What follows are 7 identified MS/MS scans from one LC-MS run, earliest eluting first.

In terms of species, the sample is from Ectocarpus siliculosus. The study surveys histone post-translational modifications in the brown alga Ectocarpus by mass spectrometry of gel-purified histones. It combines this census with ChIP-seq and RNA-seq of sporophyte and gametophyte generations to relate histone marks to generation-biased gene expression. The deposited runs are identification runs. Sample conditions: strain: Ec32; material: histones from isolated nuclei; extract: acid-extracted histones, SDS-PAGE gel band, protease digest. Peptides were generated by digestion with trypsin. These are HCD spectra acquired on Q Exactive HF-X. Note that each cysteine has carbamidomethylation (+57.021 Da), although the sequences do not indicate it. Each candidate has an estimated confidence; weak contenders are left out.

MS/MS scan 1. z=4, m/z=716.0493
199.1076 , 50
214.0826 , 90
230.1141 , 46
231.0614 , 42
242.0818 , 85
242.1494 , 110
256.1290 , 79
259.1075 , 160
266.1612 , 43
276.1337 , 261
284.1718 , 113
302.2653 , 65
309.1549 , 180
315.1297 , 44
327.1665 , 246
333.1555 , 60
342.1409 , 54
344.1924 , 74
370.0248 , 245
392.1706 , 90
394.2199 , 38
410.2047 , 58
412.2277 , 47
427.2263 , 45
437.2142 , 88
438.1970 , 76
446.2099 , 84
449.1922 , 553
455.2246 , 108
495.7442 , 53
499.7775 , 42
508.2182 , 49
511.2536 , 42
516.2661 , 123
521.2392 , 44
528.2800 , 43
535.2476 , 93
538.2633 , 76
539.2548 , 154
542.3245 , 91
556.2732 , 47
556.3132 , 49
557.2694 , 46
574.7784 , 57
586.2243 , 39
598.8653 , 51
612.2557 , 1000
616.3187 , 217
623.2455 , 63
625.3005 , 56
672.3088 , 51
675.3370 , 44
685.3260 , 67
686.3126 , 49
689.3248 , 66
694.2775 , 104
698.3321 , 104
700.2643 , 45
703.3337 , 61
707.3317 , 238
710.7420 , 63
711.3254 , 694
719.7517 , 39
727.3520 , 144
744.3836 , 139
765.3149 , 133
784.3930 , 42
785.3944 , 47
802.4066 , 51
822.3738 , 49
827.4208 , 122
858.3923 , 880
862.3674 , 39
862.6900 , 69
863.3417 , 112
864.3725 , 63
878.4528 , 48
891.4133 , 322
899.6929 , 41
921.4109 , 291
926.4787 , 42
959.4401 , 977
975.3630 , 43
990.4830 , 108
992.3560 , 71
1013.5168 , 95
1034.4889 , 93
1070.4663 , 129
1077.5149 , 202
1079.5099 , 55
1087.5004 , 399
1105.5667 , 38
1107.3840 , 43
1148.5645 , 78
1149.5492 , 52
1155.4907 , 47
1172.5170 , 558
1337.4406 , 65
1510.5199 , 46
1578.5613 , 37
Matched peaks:
y2 284.1718
y3 412.2277
y5 616.3187
y6 744.3836
y7 891.4133
y7^2+ 446.2099
y8 990.4830
y8^2+ 495.7442
y9 1077.5149
y9^2+ 539.2548
y10^2+ 574.7784
y11^2+ 625.3005
y15^2+ 862.3674
y22^3+ 862.6900
b2 276.1337
b3 333.1555
y2-H2O 266.1612
y3-H2O 394.2199
y6-NH3 727.3520
y7-CH4SO 827.4208
y8-CH4SO 926.4787
y9-CH4SO 1013.5168
b2-NH3 259.1075
Putative peptide: FQGFDEHNYEDDDTASVM(ox)QGFQHK, 99%
PTMs: oxidation on M18 | Mass error: +0.3 ppm | Intensity explained: 20% | Bond coverage: 12 of 23 | Precursor neutral mass: 2860.168 Da | Residues the ladder does not order: F1-Q2, F4-Y9, E10-D13, G20-F21, H23-K24

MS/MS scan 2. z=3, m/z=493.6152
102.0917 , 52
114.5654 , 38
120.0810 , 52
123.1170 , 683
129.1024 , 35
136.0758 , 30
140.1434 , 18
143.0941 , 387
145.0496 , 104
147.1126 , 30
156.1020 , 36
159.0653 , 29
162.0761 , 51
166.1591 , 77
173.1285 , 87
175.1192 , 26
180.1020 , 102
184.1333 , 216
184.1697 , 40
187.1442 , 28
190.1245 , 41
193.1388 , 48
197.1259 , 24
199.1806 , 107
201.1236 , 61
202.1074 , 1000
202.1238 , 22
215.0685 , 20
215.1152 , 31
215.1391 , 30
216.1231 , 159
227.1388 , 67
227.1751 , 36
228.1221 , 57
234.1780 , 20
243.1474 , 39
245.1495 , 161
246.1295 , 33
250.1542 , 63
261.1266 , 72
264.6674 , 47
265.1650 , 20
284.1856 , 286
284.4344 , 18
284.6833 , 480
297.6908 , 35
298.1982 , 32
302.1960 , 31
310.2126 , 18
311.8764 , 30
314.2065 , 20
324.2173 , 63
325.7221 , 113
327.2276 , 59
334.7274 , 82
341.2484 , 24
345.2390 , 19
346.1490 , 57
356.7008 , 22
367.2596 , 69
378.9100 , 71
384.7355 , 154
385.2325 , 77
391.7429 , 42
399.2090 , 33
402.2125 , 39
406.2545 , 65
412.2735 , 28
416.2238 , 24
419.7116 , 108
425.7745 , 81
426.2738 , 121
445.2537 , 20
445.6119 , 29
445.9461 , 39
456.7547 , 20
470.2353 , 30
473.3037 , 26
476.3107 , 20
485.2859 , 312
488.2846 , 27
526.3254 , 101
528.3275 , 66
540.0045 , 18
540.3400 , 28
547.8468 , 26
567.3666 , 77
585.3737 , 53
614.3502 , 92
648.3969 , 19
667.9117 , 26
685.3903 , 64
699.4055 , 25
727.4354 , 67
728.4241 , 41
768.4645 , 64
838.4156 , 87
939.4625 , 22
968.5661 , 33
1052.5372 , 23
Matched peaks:
y1 175.1192
y3 399.2090
y7 838.4156
y7^2+ 419.7116
y8 939.4625
y8^2+ 470.2353
y9 1052.5372
b2 227.1751
b3-H2O 310.2126
a2 199.1806
Putative peptide: LLTVLTPNLDHSR, 90%
PTMs: none | Mass error: -1.0 ppm | Intensity explained: 6% | Bond coverage: 6 of 12 | Precursor neutral mass: 1477.824 Da | Residues the ladder does not order: T3-V4, P7-D10, H11-S12

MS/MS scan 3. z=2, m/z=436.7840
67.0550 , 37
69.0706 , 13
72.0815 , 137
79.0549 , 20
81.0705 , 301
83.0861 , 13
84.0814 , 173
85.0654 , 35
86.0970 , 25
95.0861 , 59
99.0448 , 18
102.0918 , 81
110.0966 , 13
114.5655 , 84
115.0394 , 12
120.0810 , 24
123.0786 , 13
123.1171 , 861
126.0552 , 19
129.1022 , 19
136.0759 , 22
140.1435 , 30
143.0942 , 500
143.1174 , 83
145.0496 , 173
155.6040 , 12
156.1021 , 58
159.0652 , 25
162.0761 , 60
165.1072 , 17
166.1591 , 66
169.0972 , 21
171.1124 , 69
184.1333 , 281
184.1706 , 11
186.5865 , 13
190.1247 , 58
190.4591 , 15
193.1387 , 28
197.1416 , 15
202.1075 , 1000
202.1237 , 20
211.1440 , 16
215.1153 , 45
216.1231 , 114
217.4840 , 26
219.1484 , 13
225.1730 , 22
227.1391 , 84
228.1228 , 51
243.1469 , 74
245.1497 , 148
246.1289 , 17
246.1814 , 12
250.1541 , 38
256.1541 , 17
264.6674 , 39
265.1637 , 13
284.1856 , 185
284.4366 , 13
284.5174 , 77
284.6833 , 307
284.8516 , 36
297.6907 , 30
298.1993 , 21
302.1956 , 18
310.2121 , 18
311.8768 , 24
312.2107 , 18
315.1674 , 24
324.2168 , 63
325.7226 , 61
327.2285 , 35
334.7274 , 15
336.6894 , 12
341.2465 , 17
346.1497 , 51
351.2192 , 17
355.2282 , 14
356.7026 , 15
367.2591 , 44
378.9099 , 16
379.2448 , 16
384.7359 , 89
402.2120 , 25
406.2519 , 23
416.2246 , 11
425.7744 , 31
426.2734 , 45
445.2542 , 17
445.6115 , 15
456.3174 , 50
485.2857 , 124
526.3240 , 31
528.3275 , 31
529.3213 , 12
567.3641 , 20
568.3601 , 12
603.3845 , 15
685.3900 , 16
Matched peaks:
y2 246.1814
y4 456.3174
y5 603.3845
y5^2+ 302.1956
b2 171.1124
y1-H2O 129.1022
a2 143.1174
Imm-V 72.0815
Imm-K-NH3 84.0814
Imm-L/I 86.0970
Imm-F 120.0810
Putative peptide: VAVFPLVK, 90%
PTMs: none | Mass error: +0.4 ppm | Intensity explained: 9% | Bond coverage: 4 of 7 | Precursor neutral mass: 871.553 Da | Residues the ladder does not order: V1-A2, P5-L6, V7-K8

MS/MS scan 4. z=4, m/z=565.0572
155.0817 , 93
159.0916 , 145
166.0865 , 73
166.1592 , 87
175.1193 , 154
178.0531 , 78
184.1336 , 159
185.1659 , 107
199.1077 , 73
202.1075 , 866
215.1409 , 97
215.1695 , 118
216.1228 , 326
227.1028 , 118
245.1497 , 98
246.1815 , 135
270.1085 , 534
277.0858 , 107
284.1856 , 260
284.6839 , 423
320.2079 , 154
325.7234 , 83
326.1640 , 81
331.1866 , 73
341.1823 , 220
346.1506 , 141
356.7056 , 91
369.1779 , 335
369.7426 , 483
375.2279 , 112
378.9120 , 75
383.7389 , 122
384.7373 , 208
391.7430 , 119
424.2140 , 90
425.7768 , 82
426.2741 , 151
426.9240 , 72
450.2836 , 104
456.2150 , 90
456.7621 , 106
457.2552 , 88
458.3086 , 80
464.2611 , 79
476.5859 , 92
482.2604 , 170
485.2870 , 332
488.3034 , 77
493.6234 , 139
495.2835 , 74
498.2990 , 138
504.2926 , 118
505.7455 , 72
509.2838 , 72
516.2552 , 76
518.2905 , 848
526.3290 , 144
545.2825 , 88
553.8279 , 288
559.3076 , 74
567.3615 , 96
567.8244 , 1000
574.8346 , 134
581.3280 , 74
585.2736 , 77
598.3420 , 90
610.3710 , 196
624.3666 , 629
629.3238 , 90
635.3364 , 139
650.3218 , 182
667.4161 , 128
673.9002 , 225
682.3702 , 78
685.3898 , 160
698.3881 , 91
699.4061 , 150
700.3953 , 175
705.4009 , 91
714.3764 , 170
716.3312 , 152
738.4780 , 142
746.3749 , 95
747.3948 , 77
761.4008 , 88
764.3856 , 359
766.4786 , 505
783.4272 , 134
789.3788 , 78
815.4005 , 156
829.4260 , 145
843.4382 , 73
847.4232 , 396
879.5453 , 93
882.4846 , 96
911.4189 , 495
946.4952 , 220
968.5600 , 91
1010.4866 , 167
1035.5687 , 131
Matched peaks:
y2 246.1815
y4 488.3034
y5 635.3364
y6 764.3856
y7 911.4189
y7^2+ 456.2150
y8 1010.4866
y8^2+ 505.7455
y13^2+ 746.3749
b6 766.4786
b6^2+ 383.7389
b9 1035.5687
b9^2+ 518.2905
b10^2+ 567.8244
b11^2+ 624.3666
b12^2+ 673.9002
y7-CH4SO 847.4232
y7-CH4SO^2+ 424.2140
y8-CH4SO 946.4952
y13-CH4SO^2+ 714.3764
b2-NH3 326.1640
b6-NH3^2+ 375.2279
b9-H2O^2+ 509.2838
b10-NH3^2+ 559.3076
a6 738.4780
int. PGD 270.1085
int. VPGD 369.1779
int. PGDVL 482.2604
int. PGDVLV 581.3280
Imm-W 159.0916
Putative peptide: WRKPVVPGDVLVM(ox)EM(ox)ELVK, 99%
PTMs: oxidation on M13 and oxidation on M15 | Mass error: -0.6 ppm | Intensity explained: 43% | Bond coverage: 9 of 18 | Precursor neutral mass: 2256.200 Da | Residues the ladder does not order: W1-V6, P7-D9, E16-L17, V18-K19

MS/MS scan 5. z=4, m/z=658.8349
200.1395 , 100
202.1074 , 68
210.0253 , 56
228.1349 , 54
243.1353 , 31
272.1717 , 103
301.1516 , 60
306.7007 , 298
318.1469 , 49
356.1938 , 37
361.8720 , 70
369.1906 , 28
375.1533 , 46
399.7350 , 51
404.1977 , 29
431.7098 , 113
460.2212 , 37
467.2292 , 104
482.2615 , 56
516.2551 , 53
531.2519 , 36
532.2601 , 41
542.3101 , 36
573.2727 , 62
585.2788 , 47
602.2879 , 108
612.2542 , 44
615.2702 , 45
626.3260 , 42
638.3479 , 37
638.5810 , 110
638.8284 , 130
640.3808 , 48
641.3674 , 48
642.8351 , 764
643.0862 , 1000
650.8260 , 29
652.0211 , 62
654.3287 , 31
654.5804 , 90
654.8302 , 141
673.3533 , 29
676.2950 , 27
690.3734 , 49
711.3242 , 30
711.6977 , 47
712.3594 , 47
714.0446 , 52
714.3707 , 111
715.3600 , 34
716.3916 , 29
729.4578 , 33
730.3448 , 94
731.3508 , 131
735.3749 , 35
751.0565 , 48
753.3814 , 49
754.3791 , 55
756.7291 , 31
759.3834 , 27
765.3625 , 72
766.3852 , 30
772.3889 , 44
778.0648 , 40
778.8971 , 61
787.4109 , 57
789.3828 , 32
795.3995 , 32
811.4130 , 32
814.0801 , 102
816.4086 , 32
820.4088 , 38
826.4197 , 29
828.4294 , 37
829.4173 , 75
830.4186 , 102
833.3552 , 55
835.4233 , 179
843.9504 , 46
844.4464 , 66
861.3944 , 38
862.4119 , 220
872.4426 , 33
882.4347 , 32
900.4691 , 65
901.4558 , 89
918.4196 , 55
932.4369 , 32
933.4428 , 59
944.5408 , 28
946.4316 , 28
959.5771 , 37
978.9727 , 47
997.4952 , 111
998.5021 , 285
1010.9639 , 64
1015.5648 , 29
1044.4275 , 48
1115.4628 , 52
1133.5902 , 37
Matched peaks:
y5^2+ 306.7007
y7^2+ 399.7350
y9^2+ 542.3101
y9^3+ 361.8720
y12^3+ 482.2615
y13^2+ 787.4109
y14^2+ 843.9504
y17^3+ 673.3533
y18^3+ 711.6977
y19^3+ 735.3749
y20^3+ 778.0648
y21^3+ 816.4086
y22^3+ 835.4233
b3 301.1516
b6 615.2702
b8 833.3552
b9 946.4316
b18^2+ 1010.9639
y12-NH3^2+ 714.3707
y13-NH3^2+ 778.8971
b9-CH4SO 882.4347
parent-CH4SO^4+ 642.8351
parent-H2O^4+ 654.3287
parent-NH3^4+ 654.5804
parent-CH4SO^4+ M+1 643.0862
parent-NH3^4+ M+1 654.8302
y14^2+ M+1 844.4464
Putative peptide: KGDQADM(ox)AIIEFVDREGELRPAR, 98%
PTMs: oxidation on M7 | Mass error: +1.1 ppm | Intensity explained: 45% | Bond coverage: 13 of 22 | Precursor neutral mass: 2631.310 Da | Residues the ladder does not order: M7-A8, F12-D14, R15-E16, G17-E18, L19-R23

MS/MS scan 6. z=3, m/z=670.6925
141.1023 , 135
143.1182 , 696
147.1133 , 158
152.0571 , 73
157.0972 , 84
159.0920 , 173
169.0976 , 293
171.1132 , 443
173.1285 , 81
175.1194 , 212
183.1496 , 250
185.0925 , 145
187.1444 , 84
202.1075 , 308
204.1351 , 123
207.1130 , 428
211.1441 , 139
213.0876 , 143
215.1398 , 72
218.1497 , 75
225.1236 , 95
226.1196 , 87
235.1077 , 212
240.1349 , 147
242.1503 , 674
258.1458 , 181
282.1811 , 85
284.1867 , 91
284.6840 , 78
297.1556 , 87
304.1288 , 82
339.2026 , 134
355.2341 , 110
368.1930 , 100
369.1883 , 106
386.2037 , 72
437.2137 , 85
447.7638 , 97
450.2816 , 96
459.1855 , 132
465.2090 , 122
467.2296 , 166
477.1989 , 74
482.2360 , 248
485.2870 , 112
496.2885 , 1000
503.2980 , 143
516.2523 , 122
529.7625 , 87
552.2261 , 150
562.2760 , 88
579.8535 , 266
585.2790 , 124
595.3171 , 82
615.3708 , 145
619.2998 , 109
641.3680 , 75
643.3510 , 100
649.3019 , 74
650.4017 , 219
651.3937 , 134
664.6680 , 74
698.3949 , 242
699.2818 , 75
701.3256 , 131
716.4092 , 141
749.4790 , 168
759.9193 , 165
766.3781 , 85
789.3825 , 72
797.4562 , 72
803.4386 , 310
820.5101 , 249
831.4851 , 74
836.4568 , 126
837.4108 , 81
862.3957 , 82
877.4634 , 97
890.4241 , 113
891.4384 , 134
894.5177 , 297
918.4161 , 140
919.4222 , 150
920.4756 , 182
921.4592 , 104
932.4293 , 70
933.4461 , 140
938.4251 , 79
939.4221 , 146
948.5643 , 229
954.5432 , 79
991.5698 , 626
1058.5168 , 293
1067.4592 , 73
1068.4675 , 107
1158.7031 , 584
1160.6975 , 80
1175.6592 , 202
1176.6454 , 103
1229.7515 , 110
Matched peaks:
y1 147.1133
y3 450.2816
y5 650.4017
y6 749.4790
y7 820.5101
y8 948.5643
y10 1158.7031
y10^2+ 579.8535
y11 1229.7515
y11^2+ 615.3708
y13^2+ 716.4092
y14^2+ 759.9193
y15^2+ 803.4386
y17^2+ 920.4756
b2 171.1132
b3 258.1458
b3-H2O 240.1349
a2 143.1182
int. API 282.1811
int. PIQ 339.2026
Putative peptide: AVSFSSSDAPIQAVTVFRK, 99%
PTMs: none | Mass error: -1.3 ppm | Intensity explained: 28% | Bond coverage: 13 of 18 | Precursor neutral mass: 2009.056 Da | Residues the ladder does not order: A1-V2, S7-D8, P10-I11, T15-V16, F17-R18

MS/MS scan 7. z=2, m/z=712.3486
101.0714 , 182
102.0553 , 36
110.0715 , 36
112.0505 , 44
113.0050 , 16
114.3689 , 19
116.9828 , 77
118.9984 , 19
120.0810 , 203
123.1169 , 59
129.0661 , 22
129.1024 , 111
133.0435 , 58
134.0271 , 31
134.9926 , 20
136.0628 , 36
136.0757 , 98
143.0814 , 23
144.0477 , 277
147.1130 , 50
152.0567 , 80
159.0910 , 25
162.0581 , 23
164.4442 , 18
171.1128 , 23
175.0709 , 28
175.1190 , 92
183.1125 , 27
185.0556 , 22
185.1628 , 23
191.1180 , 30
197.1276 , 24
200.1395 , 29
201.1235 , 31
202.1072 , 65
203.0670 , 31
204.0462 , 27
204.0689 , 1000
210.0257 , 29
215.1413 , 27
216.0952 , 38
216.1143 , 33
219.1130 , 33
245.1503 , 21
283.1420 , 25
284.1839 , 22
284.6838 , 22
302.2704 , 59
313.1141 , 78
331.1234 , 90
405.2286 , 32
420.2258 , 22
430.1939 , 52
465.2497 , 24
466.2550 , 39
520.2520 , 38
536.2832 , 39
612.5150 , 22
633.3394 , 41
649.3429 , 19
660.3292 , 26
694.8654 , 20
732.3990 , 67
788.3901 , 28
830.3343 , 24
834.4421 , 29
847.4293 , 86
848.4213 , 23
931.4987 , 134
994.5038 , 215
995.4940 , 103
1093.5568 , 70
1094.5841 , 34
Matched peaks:
y1 175.1190
y3 405.2286
y4 520.2520
y5 633.3394
y6 732.3990
y7 847.4293
y8 994.5038
y9 1093.5568
b2 203.0670
b3 331.1234
b4 430.1939
b2-H2O 185.0556
b3-H2O 313.1141
a2 175.0709
Imm-Q 101.0714
Imm-F 120.0810
Putative peptide: DSQVFDVLDMVR, 99%
PTMs: none | Mass error: +0.9 ppm | Intensity explained: 28% | Bond coverage: 9 of 11 | Precursor neutral mass: 1422.683 Da | Residues the ladder does not order: D1-S2, M10-V11